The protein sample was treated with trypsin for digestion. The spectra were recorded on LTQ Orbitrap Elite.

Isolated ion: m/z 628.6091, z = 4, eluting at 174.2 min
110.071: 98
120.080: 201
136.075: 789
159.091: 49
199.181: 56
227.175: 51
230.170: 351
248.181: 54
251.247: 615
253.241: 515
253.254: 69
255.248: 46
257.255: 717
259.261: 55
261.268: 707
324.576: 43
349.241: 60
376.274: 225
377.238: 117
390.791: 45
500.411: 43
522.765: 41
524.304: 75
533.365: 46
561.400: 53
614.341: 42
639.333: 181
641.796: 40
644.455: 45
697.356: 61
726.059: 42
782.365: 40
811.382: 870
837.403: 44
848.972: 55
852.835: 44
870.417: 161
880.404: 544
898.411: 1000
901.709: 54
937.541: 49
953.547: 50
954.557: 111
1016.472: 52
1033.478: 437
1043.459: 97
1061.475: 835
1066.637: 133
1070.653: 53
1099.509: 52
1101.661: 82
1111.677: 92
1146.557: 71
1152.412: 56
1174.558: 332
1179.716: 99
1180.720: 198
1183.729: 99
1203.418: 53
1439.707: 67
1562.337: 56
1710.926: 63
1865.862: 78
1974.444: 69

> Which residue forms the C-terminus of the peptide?
K (lysine).

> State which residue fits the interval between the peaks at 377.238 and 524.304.
The step is 147.066; phenylalanine (F) has residue mass 147.068 and matches it.

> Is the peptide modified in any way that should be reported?
Yes, list a TMT 6/10/11-plex tag on the N-terminus, a TMT 6/10/11-plex tag on K14 and a TMT 6/10/11-plex tag on K15.

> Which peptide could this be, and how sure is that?
#1 [TMT6plex]-FFDGDSYIILNTYK[TMT6plex]K[TMT6plex] (very strong)

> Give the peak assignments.
376.27 = y1 | 1111.68 = y5 | 377.24 = b1 | 524.30 = b2 | 639.33 = b3 | 811.38 = b5 | 898.41 = b6 | 1061.48 = b7 | 1174.56 = b8 | 880.40 = b6-H2O | 1043.46 = b7-H2O | 349.24 = a1 | 870.42 = a6 | 1033.48 = a7 | 1146.56 = a8 | 199.18 = int. II-CO | 227.18 = int. II | 120.08 = F immonium | 136.08 = Y immonium | 230.17 = whole tag